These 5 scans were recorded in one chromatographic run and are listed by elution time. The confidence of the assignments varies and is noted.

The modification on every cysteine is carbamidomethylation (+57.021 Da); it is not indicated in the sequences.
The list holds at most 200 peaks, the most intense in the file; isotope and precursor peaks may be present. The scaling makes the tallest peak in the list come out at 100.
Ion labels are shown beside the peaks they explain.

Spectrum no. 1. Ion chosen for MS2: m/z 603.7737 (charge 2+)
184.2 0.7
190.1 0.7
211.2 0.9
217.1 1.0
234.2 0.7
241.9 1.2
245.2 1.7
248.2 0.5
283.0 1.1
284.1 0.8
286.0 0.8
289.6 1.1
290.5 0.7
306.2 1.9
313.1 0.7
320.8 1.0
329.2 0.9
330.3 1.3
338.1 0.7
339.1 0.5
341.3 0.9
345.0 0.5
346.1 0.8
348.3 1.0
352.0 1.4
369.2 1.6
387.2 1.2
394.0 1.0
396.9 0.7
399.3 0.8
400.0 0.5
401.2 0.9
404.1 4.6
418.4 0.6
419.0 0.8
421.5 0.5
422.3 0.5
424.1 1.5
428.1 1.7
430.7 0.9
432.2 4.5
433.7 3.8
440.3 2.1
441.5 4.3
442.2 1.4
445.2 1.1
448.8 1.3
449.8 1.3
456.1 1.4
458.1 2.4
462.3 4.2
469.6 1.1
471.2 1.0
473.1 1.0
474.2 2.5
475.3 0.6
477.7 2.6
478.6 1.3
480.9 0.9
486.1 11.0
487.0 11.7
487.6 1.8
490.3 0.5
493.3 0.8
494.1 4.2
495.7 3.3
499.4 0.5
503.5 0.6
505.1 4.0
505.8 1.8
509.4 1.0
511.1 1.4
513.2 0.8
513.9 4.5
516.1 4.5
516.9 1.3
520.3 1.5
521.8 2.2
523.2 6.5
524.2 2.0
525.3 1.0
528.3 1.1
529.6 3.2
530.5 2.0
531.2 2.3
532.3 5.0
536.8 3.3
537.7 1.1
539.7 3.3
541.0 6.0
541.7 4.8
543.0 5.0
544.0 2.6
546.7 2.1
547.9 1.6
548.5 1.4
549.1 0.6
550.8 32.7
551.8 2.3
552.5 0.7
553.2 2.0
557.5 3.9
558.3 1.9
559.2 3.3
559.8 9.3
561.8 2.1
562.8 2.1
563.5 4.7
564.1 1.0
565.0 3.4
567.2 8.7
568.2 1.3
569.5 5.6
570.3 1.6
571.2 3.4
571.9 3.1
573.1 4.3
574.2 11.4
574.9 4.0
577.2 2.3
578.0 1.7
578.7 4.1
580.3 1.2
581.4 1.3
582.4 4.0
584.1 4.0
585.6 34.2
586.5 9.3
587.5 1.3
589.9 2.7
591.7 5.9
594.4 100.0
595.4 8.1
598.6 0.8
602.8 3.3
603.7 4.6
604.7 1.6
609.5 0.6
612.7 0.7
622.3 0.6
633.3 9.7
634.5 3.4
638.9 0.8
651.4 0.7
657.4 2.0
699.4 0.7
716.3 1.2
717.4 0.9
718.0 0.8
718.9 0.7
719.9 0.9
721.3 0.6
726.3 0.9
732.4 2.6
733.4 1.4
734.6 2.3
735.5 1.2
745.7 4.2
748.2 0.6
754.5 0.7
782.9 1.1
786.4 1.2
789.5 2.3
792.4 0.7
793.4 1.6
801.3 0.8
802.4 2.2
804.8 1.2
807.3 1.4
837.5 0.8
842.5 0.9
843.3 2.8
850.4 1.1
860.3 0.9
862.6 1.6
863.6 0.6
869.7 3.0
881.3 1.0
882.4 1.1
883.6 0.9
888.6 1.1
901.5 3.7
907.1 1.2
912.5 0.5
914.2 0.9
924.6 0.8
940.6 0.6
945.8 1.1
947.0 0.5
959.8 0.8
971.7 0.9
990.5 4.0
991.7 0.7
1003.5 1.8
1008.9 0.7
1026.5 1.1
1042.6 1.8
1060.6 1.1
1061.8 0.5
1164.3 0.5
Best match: none found

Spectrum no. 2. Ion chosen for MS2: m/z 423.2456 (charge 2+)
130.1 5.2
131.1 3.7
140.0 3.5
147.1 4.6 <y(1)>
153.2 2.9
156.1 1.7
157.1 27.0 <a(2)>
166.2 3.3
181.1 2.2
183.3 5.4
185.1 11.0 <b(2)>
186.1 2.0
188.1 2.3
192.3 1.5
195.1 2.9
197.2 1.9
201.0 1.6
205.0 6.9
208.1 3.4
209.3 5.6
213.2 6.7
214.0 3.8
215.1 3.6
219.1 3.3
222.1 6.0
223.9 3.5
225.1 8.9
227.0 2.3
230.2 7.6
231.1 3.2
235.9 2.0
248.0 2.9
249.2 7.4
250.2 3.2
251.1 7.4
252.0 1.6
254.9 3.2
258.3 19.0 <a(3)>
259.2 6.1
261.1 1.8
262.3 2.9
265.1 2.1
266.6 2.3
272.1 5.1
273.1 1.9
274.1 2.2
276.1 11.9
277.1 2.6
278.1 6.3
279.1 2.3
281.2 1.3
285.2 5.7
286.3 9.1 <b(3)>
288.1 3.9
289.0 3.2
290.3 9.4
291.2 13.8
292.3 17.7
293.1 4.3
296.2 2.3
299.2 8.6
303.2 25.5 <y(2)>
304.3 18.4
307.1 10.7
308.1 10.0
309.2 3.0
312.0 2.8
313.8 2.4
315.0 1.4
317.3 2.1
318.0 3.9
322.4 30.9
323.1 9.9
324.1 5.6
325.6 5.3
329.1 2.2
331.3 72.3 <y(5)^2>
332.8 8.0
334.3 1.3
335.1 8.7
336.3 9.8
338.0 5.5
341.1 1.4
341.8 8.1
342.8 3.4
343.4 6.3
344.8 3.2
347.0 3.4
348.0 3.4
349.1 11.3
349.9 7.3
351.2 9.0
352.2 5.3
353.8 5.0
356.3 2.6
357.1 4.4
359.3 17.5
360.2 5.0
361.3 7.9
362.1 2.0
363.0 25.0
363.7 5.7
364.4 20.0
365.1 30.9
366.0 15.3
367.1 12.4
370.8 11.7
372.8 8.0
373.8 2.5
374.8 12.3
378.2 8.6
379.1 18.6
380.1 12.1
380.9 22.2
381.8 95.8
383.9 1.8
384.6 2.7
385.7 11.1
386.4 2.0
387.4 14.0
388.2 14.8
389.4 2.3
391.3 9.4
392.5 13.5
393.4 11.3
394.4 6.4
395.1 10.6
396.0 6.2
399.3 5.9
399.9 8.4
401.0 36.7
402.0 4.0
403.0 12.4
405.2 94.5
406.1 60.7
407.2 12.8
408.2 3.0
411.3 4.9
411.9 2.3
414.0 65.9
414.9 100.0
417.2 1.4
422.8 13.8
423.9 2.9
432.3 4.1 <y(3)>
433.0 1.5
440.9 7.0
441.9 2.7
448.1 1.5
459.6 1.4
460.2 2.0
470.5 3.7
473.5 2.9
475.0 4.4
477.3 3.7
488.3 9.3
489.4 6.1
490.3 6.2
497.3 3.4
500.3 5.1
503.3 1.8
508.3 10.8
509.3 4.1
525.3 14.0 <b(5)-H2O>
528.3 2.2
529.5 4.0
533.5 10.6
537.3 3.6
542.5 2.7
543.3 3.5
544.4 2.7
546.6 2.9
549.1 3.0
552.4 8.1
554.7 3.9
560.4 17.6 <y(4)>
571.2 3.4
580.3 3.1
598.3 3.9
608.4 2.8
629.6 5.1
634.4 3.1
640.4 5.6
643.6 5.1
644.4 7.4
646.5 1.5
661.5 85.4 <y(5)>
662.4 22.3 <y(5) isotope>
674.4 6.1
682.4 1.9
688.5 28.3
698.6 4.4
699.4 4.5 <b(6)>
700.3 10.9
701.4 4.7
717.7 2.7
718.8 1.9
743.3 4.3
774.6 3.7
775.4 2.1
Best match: AITQERK
P(correct): 70%
Other contenders: anything else (prob. 30%)

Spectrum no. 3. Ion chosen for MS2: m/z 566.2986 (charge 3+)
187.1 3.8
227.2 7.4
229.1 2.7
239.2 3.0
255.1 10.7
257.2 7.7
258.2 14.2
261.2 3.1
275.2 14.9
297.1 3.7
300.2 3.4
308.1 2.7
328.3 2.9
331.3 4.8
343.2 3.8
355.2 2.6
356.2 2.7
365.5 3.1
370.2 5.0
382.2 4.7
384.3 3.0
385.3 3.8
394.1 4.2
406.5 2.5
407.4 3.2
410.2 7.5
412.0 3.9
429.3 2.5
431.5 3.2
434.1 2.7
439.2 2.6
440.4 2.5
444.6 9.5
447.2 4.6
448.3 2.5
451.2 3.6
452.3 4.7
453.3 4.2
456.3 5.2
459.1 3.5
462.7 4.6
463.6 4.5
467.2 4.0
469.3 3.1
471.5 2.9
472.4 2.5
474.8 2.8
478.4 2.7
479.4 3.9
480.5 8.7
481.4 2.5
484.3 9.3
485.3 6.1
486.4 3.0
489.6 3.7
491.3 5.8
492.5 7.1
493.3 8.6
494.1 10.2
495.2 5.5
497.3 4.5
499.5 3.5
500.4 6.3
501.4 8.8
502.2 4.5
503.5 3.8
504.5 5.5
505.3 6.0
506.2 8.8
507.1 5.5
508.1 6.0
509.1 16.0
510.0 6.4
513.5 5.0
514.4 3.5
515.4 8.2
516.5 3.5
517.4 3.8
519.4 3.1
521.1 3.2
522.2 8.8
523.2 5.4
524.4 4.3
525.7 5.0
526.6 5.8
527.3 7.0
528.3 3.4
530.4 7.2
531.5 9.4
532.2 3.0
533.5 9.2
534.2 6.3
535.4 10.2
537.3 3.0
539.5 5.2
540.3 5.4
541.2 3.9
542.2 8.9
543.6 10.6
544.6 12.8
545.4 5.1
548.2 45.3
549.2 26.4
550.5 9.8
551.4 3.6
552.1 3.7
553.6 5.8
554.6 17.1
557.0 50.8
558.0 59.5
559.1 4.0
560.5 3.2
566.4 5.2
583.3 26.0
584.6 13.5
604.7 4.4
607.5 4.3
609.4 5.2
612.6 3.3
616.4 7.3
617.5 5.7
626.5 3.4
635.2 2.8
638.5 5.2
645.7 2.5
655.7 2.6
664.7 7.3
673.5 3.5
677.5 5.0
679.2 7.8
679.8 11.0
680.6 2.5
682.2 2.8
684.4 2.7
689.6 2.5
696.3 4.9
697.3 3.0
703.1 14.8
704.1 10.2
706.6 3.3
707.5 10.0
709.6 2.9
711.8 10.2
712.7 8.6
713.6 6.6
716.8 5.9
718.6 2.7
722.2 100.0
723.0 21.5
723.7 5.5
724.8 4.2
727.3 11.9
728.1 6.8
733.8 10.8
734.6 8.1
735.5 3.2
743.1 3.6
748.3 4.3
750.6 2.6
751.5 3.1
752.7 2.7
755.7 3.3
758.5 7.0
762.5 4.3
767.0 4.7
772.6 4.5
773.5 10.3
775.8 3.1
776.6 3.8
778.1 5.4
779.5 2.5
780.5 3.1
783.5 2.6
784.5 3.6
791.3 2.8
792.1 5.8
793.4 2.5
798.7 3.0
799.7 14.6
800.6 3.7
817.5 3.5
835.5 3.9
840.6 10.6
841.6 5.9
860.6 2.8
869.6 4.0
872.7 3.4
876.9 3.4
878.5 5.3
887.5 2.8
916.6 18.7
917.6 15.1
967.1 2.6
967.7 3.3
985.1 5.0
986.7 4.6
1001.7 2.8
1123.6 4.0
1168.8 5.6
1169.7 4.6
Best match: not identified

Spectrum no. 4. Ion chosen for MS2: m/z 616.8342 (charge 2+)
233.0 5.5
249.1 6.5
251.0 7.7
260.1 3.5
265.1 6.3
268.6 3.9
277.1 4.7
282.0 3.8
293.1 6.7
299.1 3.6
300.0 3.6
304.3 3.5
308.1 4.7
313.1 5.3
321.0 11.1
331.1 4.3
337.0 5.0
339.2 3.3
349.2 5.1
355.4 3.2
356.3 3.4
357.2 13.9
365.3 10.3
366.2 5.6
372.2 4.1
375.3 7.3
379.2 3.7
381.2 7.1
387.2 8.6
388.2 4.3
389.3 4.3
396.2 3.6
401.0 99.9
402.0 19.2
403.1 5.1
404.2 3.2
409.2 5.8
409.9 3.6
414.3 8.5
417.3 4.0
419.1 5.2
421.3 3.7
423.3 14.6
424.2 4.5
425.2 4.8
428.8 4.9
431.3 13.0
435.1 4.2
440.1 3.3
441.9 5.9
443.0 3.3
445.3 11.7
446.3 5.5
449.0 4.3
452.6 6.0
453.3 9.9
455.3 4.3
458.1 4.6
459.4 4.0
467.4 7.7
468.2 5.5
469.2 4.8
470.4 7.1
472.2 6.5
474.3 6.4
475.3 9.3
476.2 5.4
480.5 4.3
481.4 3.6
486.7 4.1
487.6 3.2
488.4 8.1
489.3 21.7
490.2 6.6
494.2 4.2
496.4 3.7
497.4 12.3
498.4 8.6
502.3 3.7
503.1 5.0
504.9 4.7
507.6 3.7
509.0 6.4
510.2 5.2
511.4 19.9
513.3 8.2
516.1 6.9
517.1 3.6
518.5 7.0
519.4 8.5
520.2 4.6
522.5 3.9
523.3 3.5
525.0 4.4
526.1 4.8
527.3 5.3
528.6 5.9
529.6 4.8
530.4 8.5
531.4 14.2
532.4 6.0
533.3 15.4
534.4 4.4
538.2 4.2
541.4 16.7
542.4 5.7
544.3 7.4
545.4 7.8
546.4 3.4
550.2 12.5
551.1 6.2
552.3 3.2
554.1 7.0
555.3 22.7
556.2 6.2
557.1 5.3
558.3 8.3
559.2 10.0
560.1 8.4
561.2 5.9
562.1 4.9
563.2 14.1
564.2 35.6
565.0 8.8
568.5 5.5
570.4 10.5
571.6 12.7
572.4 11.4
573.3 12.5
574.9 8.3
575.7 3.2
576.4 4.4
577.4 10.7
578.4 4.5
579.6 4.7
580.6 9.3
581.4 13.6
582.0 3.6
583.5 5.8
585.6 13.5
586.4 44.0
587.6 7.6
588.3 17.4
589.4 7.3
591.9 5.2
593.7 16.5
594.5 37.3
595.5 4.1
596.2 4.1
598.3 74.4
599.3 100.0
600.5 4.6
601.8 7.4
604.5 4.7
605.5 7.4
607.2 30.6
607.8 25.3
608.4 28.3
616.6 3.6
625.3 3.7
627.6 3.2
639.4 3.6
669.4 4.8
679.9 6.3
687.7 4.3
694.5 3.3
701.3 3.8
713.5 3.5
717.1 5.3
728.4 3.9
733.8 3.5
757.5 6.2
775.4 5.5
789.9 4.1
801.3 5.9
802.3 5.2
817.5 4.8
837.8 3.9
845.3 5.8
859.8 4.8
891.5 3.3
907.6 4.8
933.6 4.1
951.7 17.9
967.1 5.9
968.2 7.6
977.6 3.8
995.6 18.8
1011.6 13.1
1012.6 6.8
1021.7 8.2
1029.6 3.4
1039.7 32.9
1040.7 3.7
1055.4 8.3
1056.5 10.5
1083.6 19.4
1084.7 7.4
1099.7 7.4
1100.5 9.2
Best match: no reliable match

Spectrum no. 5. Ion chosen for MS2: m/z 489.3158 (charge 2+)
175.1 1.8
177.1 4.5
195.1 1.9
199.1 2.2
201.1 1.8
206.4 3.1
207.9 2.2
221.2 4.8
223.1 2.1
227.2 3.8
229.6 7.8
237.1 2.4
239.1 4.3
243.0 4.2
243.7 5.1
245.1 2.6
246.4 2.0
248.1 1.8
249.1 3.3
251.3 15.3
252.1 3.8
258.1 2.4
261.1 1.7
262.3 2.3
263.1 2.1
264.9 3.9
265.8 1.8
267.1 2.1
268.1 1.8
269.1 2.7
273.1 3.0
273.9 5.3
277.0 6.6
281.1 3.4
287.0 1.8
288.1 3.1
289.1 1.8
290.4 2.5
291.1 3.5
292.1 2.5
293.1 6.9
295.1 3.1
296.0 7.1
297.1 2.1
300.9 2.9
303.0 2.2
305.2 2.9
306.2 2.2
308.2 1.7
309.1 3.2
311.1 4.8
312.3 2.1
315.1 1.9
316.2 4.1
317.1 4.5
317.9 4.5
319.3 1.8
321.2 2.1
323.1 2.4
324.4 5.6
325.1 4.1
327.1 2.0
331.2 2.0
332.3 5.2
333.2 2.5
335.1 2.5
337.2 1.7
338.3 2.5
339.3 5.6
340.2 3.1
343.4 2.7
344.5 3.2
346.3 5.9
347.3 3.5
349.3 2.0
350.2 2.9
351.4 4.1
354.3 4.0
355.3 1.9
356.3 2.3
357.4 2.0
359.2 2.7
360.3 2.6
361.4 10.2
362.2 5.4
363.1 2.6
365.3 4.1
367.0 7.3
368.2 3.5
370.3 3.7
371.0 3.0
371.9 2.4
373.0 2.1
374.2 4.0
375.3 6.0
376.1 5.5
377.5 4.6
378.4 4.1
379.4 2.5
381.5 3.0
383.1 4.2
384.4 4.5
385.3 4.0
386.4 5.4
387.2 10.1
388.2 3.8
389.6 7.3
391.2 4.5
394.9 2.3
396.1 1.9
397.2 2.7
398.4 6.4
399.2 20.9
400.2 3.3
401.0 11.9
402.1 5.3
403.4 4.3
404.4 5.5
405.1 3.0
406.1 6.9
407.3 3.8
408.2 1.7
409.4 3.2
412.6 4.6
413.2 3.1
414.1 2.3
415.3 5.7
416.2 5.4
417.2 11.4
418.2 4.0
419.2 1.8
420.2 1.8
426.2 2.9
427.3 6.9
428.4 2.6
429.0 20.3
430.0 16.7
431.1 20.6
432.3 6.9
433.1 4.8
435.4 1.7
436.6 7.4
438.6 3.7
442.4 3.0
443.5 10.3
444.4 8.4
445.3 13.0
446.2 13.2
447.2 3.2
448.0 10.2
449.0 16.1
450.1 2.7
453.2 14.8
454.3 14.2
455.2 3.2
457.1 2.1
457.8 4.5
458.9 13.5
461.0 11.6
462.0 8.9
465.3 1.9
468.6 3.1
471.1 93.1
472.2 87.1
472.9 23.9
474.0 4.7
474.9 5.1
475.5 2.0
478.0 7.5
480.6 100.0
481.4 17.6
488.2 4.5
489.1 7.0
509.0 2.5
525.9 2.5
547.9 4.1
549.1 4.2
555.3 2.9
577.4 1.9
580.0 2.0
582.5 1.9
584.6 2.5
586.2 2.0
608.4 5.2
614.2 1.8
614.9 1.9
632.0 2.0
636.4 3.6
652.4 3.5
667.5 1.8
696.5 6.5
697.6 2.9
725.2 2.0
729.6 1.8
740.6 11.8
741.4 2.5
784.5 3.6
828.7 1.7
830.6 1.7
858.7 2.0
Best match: no peptide assigned

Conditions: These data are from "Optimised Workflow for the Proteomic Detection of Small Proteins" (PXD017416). Biological source: Bacillus subtilis subsp. subtilis str. 168. Sample conditions: strain: 168 trp+; material: cells (intracellular proteins); extract: Lys-C digest; method: LTQ Orbitrap Elite, CID. Ion dissociation was performed by CID. The fragment scans are low resolution (about ±0.5 m/z).